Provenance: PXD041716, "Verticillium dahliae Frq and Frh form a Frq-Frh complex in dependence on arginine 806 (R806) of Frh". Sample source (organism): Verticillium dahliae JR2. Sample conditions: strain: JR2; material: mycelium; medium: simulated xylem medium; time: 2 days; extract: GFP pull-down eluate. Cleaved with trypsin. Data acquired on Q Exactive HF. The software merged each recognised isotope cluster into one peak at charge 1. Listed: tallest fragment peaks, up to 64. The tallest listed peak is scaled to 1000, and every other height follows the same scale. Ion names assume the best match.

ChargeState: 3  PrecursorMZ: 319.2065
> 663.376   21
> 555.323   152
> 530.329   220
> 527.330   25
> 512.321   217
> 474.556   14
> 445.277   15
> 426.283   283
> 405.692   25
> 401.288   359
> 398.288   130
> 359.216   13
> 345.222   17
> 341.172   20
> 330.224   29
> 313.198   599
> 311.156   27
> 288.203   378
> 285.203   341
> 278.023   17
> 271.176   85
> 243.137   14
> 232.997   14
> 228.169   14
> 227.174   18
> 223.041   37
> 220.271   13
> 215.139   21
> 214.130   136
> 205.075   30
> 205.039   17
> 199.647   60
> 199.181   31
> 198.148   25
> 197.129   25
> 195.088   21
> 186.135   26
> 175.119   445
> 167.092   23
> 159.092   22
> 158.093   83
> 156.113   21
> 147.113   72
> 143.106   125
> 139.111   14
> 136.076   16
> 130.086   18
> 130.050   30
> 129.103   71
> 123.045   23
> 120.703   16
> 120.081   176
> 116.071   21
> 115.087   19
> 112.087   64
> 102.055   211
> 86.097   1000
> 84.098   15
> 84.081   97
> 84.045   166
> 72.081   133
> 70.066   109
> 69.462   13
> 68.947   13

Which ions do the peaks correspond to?
imm V (72.081) | imm E-H2O (84.045) | imm L/I (86.097) | imm E (102.055) | imm R-NH3 (112.087) | y1-NH3+ (158.093) | y1+ (175.119) | a1+ (186.135) | int(LL-CO) (199.181) | b1+ (214.130) | int(LL) (227.174) | y2-NH3+ (271.176) | a2+ (285.203) | y2+ (288.203) | b2+ (313.198) | a3+ (398.288) | y3+ (401.288) | b3+ (426.283) | y4-H2O+ (512.321) | a4+ (527.330) | y4+ (530.329) | b4+ (555.323)

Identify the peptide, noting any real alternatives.
[Carbamidomethyl]-RVIELLR - fairly confident

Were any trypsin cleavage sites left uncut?
The number of missed sites is 1: after R1.

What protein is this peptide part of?
60S ribosomal protein L36 (BJF96_g7435, A0A2J8BWR1), residues 60 to 66.

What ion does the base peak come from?
m/z 86.097 corresponds to imm L/I, i.e. the immonium ion of leucine or isoleucine.